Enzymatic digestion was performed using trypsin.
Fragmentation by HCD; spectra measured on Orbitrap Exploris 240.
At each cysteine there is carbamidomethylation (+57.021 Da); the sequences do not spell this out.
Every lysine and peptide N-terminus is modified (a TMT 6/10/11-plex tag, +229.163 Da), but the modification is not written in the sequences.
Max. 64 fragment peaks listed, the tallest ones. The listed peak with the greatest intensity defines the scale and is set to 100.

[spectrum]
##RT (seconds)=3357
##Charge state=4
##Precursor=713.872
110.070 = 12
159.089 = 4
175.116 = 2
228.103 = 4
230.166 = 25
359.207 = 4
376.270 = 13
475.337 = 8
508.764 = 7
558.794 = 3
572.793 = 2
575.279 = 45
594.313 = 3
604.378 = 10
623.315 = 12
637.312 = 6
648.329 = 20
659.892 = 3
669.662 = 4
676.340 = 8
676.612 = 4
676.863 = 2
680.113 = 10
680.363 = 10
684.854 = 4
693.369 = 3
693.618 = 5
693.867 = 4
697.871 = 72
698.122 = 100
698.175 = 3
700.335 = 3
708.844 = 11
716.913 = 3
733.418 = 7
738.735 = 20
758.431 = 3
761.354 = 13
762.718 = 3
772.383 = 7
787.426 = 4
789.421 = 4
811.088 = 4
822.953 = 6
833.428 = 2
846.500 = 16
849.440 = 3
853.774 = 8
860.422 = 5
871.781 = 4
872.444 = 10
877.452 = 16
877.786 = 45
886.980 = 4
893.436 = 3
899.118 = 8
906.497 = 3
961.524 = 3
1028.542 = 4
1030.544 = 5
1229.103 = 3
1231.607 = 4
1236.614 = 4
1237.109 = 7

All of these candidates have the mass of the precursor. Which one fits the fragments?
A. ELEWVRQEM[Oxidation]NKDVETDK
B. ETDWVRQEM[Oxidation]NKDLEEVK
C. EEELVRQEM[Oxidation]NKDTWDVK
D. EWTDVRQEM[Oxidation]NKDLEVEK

Select B (ETDWVRQEM[Oxidation]NKDLEEVK). Looking at matched b and y ions, we get 3 for A, 16 for B, 4 for C and 14 for D.

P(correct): 99%
Peak assignments: 159.09 immonium W, 230.17 tag ion, 359.21 b1, 376.27 y1, 475.34 y2, 508.76 b6++, 572.79 b7++, 575.28 b3, 604.38 y3, 637.31 b8++, 659.89 y7++, 669.66 b12+++, 697.87 prec-CH4SO++++, 698.12 prec-CH4SO++++ 13C, 716.91 y8++, 733.42 y4, 761.35 b4, 846.50 y5, 860.42 b5, 961.52 y6